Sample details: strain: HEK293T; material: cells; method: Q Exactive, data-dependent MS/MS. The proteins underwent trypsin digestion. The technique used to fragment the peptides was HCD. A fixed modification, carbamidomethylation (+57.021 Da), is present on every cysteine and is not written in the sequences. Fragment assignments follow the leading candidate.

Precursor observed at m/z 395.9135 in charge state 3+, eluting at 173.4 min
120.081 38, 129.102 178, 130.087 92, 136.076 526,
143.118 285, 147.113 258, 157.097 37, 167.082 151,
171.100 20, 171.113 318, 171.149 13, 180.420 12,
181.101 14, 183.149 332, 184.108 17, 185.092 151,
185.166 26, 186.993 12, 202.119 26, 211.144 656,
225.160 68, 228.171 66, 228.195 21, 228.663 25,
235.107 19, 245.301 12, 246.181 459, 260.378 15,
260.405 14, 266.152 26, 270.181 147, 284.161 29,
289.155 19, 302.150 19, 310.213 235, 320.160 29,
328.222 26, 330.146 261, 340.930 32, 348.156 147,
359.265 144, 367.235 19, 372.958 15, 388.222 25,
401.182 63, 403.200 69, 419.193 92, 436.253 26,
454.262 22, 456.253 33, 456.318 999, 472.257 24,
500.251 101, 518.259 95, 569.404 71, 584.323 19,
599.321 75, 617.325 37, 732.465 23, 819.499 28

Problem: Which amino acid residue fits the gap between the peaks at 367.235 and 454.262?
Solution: It works out to 87.027, which fits serine (S) (residue mass 87.032).

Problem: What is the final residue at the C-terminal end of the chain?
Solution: Lysine, written K.

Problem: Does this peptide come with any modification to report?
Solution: Nope.

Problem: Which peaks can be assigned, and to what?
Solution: 129.102 = y1-18 | 130.087 = y1-17 | 136.076 = Y immonium | 143.118 = a2 | 147.113 = y1 | 157.097 = int. PS-28 | 167.082 = int. PS-18 | 171.113 = b2 | 183.149 = int. IP-28 | 185.092 = int. PS | 211.144 = int. IP | 228.171 = y2-18 | 228.663 = y4^2 | 246.181 = y2 | 266.152 = int. VPS-18 | 270.181 = b3 | 284.161 = int. VPS | 310.213 = int. PLV | 330.146 = int. PSY-18 | 348.156 = int. PSY | 359.265 = y3 | 367.235 = b4 | 436.253 = b5-18 | 454.262 = b5 | 456.318 = y4 | 569.404 = y5 | 599.321 = b6-18 | 617.325 = b6 | 732.465 = y6 | 819.499 = y7

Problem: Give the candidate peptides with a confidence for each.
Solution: AVVPSYIPLVK
Reliability: 0.99
Could also be: none

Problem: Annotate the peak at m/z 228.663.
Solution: The ion y4^2 accounts for m/z 228.663: the last 4 residues (PLVK), charge 2+.